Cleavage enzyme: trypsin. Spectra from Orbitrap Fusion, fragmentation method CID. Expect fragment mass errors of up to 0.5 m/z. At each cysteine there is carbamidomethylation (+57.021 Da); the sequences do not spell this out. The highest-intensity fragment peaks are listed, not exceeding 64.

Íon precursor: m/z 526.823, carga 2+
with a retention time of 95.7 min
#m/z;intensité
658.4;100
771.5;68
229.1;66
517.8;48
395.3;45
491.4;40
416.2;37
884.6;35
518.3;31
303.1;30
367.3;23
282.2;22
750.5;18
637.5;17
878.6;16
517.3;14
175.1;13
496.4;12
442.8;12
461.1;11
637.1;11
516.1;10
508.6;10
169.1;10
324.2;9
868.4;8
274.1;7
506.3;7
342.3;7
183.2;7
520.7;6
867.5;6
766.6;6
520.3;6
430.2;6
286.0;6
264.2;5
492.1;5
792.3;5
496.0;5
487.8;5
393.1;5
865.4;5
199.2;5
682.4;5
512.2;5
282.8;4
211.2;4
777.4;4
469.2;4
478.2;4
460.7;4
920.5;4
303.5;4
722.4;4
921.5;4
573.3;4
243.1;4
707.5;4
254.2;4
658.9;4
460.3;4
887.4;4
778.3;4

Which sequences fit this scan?
1) APLLELLQR	0.99

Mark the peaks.
169.1 = b2, 175.1 = y1, 254.2 = a3, 264.2 = b3-H2O, 282.2 = b3, 303.1 = y2, 367.3 = a4, 395.3 = b4, 416.2 = y3, 442.8 = y7^2, 491.4 = y8^2, 506.3 = b5-H2O, 517.8 = p-H2O^2, 637.5 = b6, 658.4 = y5, 750.5 = b7, 771.5 = y6, 867.5 = y7-NH3, 878.6 = b8, 884.6 = y7